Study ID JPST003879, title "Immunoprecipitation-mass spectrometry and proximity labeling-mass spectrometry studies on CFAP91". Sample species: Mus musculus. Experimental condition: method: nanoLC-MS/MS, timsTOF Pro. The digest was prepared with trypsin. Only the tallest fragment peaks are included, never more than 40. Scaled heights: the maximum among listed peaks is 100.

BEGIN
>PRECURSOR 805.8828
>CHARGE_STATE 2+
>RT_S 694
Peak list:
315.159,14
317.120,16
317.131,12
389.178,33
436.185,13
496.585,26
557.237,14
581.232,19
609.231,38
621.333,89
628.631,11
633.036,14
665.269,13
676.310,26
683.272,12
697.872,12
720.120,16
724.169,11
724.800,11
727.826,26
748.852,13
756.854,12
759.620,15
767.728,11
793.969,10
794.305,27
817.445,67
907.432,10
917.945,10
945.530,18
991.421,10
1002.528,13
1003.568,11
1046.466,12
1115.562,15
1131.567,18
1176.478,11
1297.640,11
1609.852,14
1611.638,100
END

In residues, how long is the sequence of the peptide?
13 residues in total.

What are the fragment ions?
y5 = 621.333 | y7 +PV = 817.445 | y8 +Q = 945.530 | y9 +G = 1002.528 | y10 +E = 1131.567 | y12^2+ +C(cam)Y = 727.826 | b2 +(cam)-VC(cam) = 317.131 | b4 +YE = 609.231 | b6 +GQ = 794.305 | b10 = 1176.478 | a4 = 581.232

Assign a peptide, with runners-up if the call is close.
(cam)-VC(cam)YEGQPVGEFIR - 0.90

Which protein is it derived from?
Glycerol-3-phosphate dehydrogenase [NAD(+)], cytoplasmic (Gpd1, P13707), residues 328 to 340.

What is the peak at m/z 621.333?
The peak at m/z 621.333 belongs to y5, i.e. the last 5 residues (GEFIR), charge 1+.

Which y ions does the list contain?
y5, y7, y8, y9, y10 and y12.

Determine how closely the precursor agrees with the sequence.
The computed m/z is 805.8852; the error is therefore -3.0 ppm.